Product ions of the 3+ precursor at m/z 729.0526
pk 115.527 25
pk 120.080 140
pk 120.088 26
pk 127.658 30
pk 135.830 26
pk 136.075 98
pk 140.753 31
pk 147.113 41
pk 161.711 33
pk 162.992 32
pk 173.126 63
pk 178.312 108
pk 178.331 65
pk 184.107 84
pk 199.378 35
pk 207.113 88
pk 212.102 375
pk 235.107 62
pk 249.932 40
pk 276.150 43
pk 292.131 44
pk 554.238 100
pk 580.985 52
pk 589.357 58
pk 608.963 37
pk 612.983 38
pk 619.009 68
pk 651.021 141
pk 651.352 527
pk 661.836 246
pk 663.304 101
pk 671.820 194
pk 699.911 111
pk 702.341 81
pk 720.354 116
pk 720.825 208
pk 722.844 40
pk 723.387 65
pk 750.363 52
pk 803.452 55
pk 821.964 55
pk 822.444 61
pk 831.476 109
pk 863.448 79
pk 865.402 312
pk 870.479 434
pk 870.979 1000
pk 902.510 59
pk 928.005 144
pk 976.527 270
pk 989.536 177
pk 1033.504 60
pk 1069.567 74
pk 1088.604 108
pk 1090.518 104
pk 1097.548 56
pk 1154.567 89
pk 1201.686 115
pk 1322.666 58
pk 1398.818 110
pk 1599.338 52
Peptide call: FSPNPMNPVIVSAGWDKVVK
ID confidence: confident, 99%
Other contenders: nothing close
PTMs: none
Molecular formula: C101H157N25O27S
Matched intensity: 25%
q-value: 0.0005
Precursor neutral mass: 2184.136 Da
Order taken from the database: F1-S2, P3-N4, M6-V9, G14-K17
Fragment ions: 147.113 [y1]; 173.126 [y3 2+]; 831.476 [y7]; 902.510 [y8]; 989.536 [y9]; 1088.604 [y10]; 1201.686 [y11]; 821.964 [y15 2+]; 870.479 [y16 2+]; 651.021 [y18 3+]; 235.107 [b2]; 1097.548 [b10]; 207.113 [a2]; 723.387 [precursor-NH3 3+]; 554.238 [int(PNPMN)]; 120.080 [F immonium]
Probably co-isolated: VRTDETYPAGFM(ox)DVISIEK [z=3] - 589.357 [y5]; 702.341 [b6]; 803.452 [y7]; 865.402 [b7]; 1090.518 [b10]; 1154.567 [y10]; 1322.666 [y12]

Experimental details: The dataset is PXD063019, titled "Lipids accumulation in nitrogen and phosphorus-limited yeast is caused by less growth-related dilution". Species listed for the study: Yarrowia lipolytica and Rhodotorula toruloides. Experimental condition: strain: IFO0880; material: cells; method: label-free data-dependent acquisition, Orbitrap Fusion Lumos. The enzyme used for digestion was trypsin. These are HCD spectra.